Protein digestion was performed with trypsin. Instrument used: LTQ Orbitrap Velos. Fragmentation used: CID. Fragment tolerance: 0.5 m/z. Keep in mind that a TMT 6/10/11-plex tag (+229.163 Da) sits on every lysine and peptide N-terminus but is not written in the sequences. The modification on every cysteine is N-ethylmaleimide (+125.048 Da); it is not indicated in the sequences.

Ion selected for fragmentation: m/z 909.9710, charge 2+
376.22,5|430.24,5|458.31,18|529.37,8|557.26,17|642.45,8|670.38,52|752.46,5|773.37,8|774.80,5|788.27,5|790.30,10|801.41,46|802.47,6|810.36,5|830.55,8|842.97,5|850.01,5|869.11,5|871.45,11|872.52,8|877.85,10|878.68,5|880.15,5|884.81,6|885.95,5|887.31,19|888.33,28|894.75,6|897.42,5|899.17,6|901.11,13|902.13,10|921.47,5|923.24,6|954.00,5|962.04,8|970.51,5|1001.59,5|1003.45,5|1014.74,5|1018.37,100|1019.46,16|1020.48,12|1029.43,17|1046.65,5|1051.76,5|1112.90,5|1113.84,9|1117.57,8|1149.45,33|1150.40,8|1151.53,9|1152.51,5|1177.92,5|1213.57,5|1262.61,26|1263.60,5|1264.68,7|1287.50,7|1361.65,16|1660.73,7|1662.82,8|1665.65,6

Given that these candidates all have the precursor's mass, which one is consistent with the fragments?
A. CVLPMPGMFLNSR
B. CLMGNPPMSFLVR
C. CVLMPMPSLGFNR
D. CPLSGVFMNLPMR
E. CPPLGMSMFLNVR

CVLMPMPSLGFNR (C). The b and y ions that match come to 8 for A, 6 for B, 12 for C, 4 for D and 3 for E.

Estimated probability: 0.99
Ions assigned:
y9+ 1018.37
b3+ 670.38
b4+ 801.41
y10+ 1149.45
y11+ 1262.61
b1+ 458.31
b2+ 557.26
b6+ 1029.43
y9+ iso1 1019.46
y12+ 1361.65
precursor-H2O++ 901.11
y7+ 790.30
a4+ or y7-NH3+ 773.37
y10+ iso1 1150.40
a2+ 529.37
a3+ 642.45
b4+ iso1 802.47
a1+ 430.24
y11+ iso1 1263.60
b8+ 1213.57
y8+ 921.47